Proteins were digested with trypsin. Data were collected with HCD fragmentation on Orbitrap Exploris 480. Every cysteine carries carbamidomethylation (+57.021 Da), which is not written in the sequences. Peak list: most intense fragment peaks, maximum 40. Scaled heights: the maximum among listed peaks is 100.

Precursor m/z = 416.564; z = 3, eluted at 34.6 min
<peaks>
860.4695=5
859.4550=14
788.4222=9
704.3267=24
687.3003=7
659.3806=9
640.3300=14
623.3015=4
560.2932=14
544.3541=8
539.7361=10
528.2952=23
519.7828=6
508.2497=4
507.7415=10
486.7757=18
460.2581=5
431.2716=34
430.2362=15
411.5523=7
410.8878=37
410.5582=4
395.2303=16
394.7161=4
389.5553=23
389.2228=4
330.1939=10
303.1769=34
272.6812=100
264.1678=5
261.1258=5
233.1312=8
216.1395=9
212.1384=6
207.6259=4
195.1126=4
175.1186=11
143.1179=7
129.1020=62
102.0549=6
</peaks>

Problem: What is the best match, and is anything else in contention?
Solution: KM(+15.99)LAEDLKQR
Confidence: 0.99

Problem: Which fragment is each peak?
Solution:
- Imm-E, 102.05
- y1, 175.12
- b3 2+, 195.11
- y3-NH3 2+, 207.63
- b2-CH4SO, 212.14
- y3 2+, 216.14
- int. M(+15.99)L-CO, 233.13
- int. M(+15.99)L, 261.13
- y4-NH3 2+, 264.17
- y4 2+, 272.68
- y2, 303.18
- y5 2+, 330.19
- b3, 389.22
- y6 2+, 394.72
- precursor-CH4SO 3+, 395.23
- precursor-H2O 3+, 410.56
- precursor-NH3 3+, 410.89
- y7 2+, 430.24
- y3, 431.27
- b4, 460.26
- y8 2+, 486.78
- y9-CH4SO 2+, 528.30
- y4, 544.35
- y9 2+, 560.29
- b6-CH4SO, 640.33
- y5, 659.38
- b6-NH3, 687.30
- b6, 704.33
- y6, 788.42
- y7, 859.46

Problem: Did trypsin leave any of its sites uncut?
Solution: 2, located after K1 and K8.